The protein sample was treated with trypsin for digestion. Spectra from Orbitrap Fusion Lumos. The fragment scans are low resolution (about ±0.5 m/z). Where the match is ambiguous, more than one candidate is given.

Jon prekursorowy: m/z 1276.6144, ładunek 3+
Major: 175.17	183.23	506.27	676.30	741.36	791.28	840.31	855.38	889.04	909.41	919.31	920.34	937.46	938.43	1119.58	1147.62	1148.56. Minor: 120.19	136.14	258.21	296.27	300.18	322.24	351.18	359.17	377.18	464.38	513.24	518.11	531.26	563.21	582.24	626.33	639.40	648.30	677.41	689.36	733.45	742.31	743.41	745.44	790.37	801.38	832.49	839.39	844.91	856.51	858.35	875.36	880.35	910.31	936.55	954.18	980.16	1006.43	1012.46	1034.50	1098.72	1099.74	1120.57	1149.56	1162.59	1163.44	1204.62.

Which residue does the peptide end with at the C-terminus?
Arginine, symbol R.

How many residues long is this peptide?
Peptide length = 36 residues.

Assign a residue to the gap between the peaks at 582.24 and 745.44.
Subtraction gives 163.20, which matches the residue mass of tyrosine (Y) (163.06).

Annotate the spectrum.
175.17 [y1 +R] | 322.24 [y2 +M[Oxidation]] | 582.24 [y4 +M[Oxidation]L] | 745.44 [y5 +Y] | 832.49 [y6 +S] | 919.31 [y7 +S] | 1162.59 [y10 +SGV] | 639.40 [y11(2+) +D] | 741.36 [y13(2+) +GF] | 377.18 [b3 +GRY] | 506.27 [b4 +E] | 563.21 [b5 +G] | 676.30 [b6 +I] | 733.45 [b7 +G] | 790.37 [b8 +G] | 937.46 [b9 +F] | 1034.50 [b10 +P] | 518.11 [b10(2+)] | 1147.62 [b11 +I] | 1204.62 [b12 +G] | 839.39 [b16(2+)] | 889.04 [b17(2+) +V] | 359.17 [b3-H2O] | 936.55 [b18-H2O(2+)] | 980.16 [b19-H2O(2+)] | 909.41 [a9] | 120.19 [imm(F)] | 136.14 [imm(Y)] | 677.41 [b6+i] | 920.34 [y7+i] | 938.43 [b9+i] | 1148.56 [b11+i]

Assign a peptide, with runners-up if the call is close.
GRYEGIGGFPIGTQEDVLSLISGGFDSGVSSYM[Oxidation]LM[Oxidation]R - high, 99%

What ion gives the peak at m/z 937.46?
Assignment for m/z 937.46: b9, i.e. the first 9 residues (GRYEGIGGF), charge 1+.

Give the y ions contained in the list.
y1, y2, y4, y5, y6, y7, y10, y11 and y13.

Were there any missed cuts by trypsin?
The number of missed sites is 1: after R2.